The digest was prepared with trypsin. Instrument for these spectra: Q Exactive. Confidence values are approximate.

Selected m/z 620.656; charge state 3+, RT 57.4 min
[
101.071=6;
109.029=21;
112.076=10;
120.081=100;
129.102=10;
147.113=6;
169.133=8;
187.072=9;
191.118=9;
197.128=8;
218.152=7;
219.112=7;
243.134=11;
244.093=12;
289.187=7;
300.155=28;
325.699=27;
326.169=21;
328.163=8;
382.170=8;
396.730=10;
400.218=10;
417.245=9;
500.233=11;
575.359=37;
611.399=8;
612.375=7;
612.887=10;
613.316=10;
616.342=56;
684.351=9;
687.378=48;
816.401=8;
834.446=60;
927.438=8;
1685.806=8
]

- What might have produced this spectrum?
  LGELEAADQVFAAQQAAK - confident

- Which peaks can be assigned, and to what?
  - 147.113: y(1)+
- 218.152: y(2)+
- 289.187: y(3)+
- 417.245: y(4)+
- 616.342: y(6)+
- 687.378: y(7)+
- 834.446: y(8)+
- 300.155: b(3)+
- 613.316: b(6)+
- 684.351: b(7)+
- 927.438: b(9)+
- 129.102: y(1)-H2O+
- 400.218: y(4)-NH3+
- 187.072: GE internal
- 191.118: FA-CO internal
- 219.112: FA internal
- 243.134: EL internal
- 244.093: DQ internal
- 328.163: AQQ internal
- 101.071: immonium Q
- 120.081: immonium F

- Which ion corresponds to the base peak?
  m/z 120.081 is identified as immonium F, representing the immonium ion of phenylalanine.